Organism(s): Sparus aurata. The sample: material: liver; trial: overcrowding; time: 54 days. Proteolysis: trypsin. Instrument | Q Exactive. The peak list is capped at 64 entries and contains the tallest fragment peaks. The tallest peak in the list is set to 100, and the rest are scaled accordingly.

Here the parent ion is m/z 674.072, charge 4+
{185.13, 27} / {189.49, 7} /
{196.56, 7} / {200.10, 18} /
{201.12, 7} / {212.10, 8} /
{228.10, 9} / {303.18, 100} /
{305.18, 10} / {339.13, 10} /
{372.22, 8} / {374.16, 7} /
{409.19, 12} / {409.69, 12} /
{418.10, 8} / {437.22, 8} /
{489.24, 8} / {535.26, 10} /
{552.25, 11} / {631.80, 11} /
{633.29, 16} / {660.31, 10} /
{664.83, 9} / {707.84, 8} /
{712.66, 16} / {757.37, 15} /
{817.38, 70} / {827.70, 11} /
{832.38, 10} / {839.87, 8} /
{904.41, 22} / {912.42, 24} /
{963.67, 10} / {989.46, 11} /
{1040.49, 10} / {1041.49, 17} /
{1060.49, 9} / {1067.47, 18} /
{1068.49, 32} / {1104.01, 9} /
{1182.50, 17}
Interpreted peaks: y2 at 303.18, y4 at 489.24, y6 at 633.29, y8 at 817.38, y8^2 at 409.19, y9 at 904.41, y10 at 1067.47, y11 at 1182.50, y17^2 at 912.42, y21^2 at 1068.49, y21^3 at 712.66, y22^2 at 1104.01, b2 at 185.13, int. AQ at 200.10, y8^2 iso1 at 409.69
First choice: LAQSSAGPSAPRPGPHDYSPSSGADQR
Reliability: probable
Mods: none
Formula: C112H173N37O41
Calculated monoisotopic mass: 2692.2590 Da
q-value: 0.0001
Protein match: Ataxin 2 (ATXN2, A0A671UVD5)
Precursor neutral mass: 2692.259 Da
Residues whose order the peaks leave open: L1-A2, Q3-S5, G7-A10, P11-H16, P20-S21, S22-G23, A24-D25, Q26-R27